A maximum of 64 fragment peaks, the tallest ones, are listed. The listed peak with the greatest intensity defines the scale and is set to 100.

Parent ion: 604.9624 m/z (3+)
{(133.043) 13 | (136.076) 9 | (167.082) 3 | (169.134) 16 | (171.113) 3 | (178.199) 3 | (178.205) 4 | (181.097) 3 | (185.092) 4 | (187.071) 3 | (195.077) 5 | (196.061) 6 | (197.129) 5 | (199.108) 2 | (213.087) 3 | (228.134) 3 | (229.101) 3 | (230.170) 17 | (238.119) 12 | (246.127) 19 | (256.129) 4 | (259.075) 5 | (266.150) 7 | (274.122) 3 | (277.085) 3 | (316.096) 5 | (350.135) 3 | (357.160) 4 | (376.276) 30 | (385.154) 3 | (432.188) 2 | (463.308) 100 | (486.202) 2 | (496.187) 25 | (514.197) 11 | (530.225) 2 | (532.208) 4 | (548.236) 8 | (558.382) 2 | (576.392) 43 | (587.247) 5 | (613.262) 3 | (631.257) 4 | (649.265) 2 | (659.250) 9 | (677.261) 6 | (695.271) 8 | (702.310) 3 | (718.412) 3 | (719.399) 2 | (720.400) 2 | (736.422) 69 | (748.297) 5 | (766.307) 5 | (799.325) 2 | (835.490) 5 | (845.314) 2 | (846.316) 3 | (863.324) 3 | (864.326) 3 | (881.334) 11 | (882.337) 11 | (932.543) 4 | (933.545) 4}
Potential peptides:
1. EM(ox)GPTYADPVC(cam)LSK(tmt) (0.99)
Error: +0.9 ppm; Matched intensity: 82%; Backbone bonds with an ion: 10 of 13; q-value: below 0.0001; Protein match: Ceruloplasmin (Cp, Q61147); Protein positions: 519-532
Annotation: 376.276: y(1), 463.308: y(2), 576.392: y(3), 736.422: y(4), 835.490: y(5), 932.543: y(6), 277.085: b(2), 532.208: b(5), 695.271: b(6), 766.307: b(7), 881.334: b(8), 558.382: y(3)-H2O, 718.412: y(4)-H2O, 719.399: y(4)-NH3, 213.087: b(2)-CH4SO, 259.075: b(2)-H2O, 316.096: b(3)-H2O, 514.197: b(5)-H2O, 677.261: b(6)-H2O, 702.310: b(7)-CH4SO, 748.297: b(7)-H2O, 863.324: b(8)-H2O, 169.134: int. PV-CO, 171.113: int. PT-CO, 181.097: int. PT-H2O, 187.071: int. AD, 197.129: int. PV, 199.108: int. PT, 238.119: int. GPT-H2O, 246.127: int. C(cam)L-CO, 256.129: int. GPT, 274.122: int. C(cam)L, 350.135: int. YAD, 357.160: int. PVC(cam), 548.236: int. PTYAD, 133.043: imm. C(cam), 136.076: imm. Y, 230.170: whole tag, 864.326: b(8)-H2O M+1, 882.337: b(8) M+1, 933.545: y(6) M+1

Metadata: The material is from Mus musculus. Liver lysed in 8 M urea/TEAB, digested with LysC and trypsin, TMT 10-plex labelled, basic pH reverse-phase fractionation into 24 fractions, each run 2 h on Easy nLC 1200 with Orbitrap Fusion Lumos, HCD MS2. Recorded for this sample: run type: fraction series; material: liver; genotype: Hlcs floxed; time: 24 h fasted; tmt mix: eGFP-injected control and iCre-injected Hlcs liver knockout; fraction: 22. Peptides were produced with trypsin as the protease. Spectra from Orbitrap Fusion Lumos, fragmentation method HCD.